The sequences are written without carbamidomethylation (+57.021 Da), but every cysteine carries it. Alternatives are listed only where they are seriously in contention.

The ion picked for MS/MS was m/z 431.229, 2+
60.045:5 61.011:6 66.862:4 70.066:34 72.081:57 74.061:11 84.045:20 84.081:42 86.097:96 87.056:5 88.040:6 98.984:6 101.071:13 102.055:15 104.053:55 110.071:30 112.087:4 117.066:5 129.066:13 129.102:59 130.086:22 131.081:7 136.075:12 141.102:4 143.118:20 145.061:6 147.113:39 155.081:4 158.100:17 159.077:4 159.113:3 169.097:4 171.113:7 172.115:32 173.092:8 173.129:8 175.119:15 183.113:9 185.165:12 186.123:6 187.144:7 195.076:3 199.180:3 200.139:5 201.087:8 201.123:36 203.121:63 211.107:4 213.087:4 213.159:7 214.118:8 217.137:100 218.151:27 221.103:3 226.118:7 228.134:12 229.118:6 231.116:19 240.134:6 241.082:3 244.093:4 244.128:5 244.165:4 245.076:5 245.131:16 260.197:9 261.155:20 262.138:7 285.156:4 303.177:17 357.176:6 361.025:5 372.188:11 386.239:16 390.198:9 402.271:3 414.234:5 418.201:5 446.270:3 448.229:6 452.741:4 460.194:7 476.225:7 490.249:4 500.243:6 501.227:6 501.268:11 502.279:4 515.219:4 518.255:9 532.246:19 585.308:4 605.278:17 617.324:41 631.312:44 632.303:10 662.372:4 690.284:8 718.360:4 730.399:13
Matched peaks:
217.137  a2
86.097  imm L/I
129.102  y1-18
72.081  imm V
104.053  imm M
84.081  imm K-17
617.324  y5
147.113  y1
130.086  y1-17
261.155  y2
84.045  imm E-18
245.131  b2
102.055  imm E
101.071  imm Q
372.188  y3-18
518.255  y4
390.198  y3
501.227  y4-17
500.243  y4-18
357.176  VQE internal
87.056  imm N
244.128  y2-17
Likeliest peptide: MIVQENK, probability 99%
Chemical formula: C36H64N10O12S
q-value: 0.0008
Protein match: Armadillo repeat-containing protein 6 (Armc6, Q8BNU0)
Residues: 243-249
Observed mass: 860.443 Da
Order taken from the database: M1-I2

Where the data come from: Source organism: Mus musculus. Conditions of this sample: material: whole brain; genotype: wild type (Grb2 fl/fl control). Digest: trypsin. Measured on Q Exactive Plus (HCD).